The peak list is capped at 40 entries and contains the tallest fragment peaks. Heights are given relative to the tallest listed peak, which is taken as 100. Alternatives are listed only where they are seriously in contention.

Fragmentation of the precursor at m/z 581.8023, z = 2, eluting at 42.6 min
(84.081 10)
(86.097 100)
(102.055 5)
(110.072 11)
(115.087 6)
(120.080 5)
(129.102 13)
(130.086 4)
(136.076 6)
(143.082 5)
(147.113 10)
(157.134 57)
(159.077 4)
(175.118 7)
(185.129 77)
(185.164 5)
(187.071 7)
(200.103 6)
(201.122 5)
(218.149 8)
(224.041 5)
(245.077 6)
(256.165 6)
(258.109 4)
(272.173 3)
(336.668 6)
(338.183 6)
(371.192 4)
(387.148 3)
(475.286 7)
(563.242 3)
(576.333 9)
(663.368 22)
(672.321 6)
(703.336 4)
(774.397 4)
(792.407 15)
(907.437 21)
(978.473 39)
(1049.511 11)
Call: LAADESTGSIAK - 99%
Mods: none; Formula: C48H83N13O20; Cleavages seen: 9 of 11; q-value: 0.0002; From protein: Fructose-bisphosphate aldolase (ALDOA, A0ABI0NJ70); Protein positions: 112-123
Marked peaks: 147.113: y1, 218.149: y2, 475.286: y5, 576.333: y6, 663.368: y7, 792.407: y8, 907.437: y9, 978.473: y10, 1049.511: y11, 185.129: b2, 256.165: b3, 371.192: b4, 129.102: y1-18, 130.086: y1-17, 201.122: y2-17, 774.397: y8-18, 157.134: a2, 115.087: AA-28 internal, 143.082: AA internal, 159.077: TG internal, 187.071: AD internal, 245.077: DE internal, 258.109: AAD internal, 387.148: AADE internal, 84.081: imm. K-17, 86.097: imm. L/I, 102.055: imm. E

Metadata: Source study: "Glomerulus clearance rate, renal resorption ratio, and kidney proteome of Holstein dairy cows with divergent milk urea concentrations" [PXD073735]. The sample was obtained from Bos taurus. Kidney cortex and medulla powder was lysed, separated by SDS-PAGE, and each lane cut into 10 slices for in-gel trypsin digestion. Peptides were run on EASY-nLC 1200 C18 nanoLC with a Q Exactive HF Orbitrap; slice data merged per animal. Recorded for this sample: strain: German Holstein; material: kidney cortex and medulla; medium: total mixed ration, 15% crude protein. Digestion enzyme: trypsin. Instrument used: Q Exactive HF.